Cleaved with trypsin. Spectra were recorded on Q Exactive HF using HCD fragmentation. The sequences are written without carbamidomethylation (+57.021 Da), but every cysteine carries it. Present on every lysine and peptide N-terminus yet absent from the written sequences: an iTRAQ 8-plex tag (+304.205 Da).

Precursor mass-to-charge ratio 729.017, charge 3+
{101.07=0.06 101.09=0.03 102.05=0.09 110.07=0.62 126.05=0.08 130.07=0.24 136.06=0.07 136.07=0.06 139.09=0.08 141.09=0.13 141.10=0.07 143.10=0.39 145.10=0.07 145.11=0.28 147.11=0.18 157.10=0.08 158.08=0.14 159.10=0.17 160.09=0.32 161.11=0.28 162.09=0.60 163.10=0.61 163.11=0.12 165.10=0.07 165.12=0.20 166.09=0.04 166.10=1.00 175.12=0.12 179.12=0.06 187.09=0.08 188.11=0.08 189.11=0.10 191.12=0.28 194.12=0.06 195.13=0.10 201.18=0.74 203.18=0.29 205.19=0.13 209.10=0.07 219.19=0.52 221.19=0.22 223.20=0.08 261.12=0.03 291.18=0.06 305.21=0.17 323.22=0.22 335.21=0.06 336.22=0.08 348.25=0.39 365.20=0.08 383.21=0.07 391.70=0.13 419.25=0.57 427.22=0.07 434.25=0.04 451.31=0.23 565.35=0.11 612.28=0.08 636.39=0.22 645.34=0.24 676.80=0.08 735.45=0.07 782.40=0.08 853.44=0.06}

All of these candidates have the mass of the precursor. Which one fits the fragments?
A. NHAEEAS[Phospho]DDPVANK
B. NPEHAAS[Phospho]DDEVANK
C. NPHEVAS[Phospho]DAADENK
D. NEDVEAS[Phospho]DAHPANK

Choice B (NPEHAAS[Phospho]DDEVANK). How many b and y ions does each candidate match? 5 for A, 10 for B, 5 for C and 4 for D.

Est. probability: 99%
Ion assignments: imm. E = 102.05; imm. H = 110.07; cleaved tag = 305.21; b4(2+) = 391.70; b1 = 419.25; b5(2+) = 427.22; y1 = 451.31; y2 = 565.35; b9-H3PO4(2+) = 612.28; y3 = 636.39; b3 = 645.34; b10-H3PO4(2+) = 676.80; y4 = 735.45; b4 = 782.40; b5 = 853.44